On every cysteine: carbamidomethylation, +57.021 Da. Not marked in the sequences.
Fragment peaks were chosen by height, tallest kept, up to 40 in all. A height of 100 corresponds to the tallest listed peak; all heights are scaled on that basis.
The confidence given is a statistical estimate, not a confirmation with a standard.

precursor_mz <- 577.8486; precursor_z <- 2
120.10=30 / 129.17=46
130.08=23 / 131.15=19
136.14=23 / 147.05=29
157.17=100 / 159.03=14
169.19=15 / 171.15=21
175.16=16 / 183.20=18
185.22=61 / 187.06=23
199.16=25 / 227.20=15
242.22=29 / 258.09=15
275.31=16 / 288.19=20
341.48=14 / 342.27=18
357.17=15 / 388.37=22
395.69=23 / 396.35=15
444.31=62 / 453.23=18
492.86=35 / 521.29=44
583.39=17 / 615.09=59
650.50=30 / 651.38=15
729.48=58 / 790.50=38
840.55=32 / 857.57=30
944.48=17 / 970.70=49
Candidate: AIIQNNLLQK
Confidence in the match: 0.99
Mods: none
Formula: C51H91N15O15
Precursor mass error: +0.6 ppm
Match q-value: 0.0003
Precursor neutral mass: 1153.683 Da
Order not fixed by the main ion series: A1-I2, N5-L7
Peak annotations: y1-18 129.17, y1 147.05, a2 157.17, b2 185.22, y2 275.31, y3 388.37, y6 729.48, y7-17 840.55, y7 857.57, y8 970.70

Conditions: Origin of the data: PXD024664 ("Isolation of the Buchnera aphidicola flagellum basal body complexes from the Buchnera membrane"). The sample material stems from Buchnera aphidicola str. APS (Acyrthosiphon pisum). Conditions of this sample: strain: APS (symbiont of Acyrthosiphon pisum); material: Buchnera cells isolated from pea aphids; host: Acyrthosiphon pisum line LSR1, 4th instar. Enzyme used for proteolysis: trypsin. What were the spectra measured on? Orbitrap Fusion. Fragment m/z values are accurate only to about 0.5.